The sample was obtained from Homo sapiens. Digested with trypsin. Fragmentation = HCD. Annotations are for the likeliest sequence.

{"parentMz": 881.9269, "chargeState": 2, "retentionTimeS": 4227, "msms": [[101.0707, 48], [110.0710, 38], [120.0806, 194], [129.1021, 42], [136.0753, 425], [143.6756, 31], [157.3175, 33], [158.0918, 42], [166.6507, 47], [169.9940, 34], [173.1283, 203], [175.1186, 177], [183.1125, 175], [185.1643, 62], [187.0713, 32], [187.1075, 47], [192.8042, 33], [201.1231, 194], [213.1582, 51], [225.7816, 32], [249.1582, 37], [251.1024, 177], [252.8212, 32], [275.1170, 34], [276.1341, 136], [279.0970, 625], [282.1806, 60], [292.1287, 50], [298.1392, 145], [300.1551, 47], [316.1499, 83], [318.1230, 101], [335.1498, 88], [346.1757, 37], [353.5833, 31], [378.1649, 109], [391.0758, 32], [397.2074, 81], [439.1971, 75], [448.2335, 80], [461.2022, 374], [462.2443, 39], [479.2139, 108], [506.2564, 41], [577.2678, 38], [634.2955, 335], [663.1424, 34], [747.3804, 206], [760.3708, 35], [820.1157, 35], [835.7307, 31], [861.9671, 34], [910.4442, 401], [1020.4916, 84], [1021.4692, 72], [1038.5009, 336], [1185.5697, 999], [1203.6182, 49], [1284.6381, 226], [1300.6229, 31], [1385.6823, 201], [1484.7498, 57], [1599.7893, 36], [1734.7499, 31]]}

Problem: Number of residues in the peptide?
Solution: Its length is 14 residues.

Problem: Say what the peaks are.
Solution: y9 (1185.5697), b2 (279.0970), immonium Y (136.0753), y7 (910.4442), b4-H2O (461.2022), y8 (1038.5009), y5 (634.2955), y10 (1284.6381), y6 (747.3804), int VT-CO (173.1283), y11 (1385.6823), immonium F (120.0806), int VT (201.1231), y1 (175.1186), a2 (251.1024), int VT-H2O (183.1125), int DVT-H2O (298.1392), int FQ (276.1341), b3 (378.1649), b4 (479.2139), y2-NH3 (318.1230), y2 (335.1498), y8-H2O (1020.4916), int DVT (316.1499), y3 (448.2335), int FQY (439.1971), y8-NH3 (1021.4692), y12 (1484.7498), int QY (292.1287), immonium Q (101.0707), int IGE (300.1551), y1-NH3 (158.0918), y13 (1599.7893), int GE (187.0713)

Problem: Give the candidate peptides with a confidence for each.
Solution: YDVTVFQYIGELC(+57.02)R (prob. 99%)

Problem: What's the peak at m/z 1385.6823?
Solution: You are looking at y11 at m/z 1385.6823, which corresponds to the last 11 residues (TVFQYIGELCR), charge 1+.